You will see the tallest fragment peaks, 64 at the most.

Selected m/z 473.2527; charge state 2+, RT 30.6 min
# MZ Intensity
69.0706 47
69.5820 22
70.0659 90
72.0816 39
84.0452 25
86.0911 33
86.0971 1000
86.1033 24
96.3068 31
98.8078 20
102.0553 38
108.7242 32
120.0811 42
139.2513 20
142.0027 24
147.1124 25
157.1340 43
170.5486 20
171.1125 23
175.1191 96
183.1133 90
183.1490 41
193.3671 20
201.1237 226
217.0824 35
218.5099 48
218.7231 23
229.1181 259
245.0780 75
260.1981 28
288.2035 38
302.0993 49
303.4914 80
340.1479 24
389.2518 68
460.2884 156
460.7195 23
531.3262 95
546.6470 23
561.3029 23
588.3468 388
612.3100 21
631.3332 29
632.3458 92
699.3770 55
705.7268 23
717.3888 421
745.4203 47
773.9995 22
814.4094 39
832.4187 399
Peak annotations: 175.12 (y1) | 288.20 (y2) | 389.25 (y3) | 460.29 (y4) | 531.33 (y5) | 588.35 (y6) | 717.39 (y7) | 832.42 (y8) | 229.12 (b2) | 699.38 (y7-H2O) | 814.41 (y8-H2O) | 340.15 (b3-H2O) | 201.12 (a2) | 217.08 (int(DE-CO)) | 245.08 (int(DE)) | 302.10 (int(DEG)) | 84.05 (E-H2O immonium) | 86.10 (L/I immonium) | 102.06 (E immonium)
Suggested sequence: IDEGAATLR [confident, 99%]
Elemental formula: C39H68N12O15
Intensity explained: 75%
Bonds covered: 8 of 8
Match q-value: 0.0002
Species: Drosophila melanogaster

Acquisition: The biological material was derived from Drosophila melanogaster. Sample details: material: cultured cells; medium: Schneider's Drosophila medium; time: 48 h. Cleaved with trypsin. Fragment spectra were generated by HCD and measured on Q Exactive HF.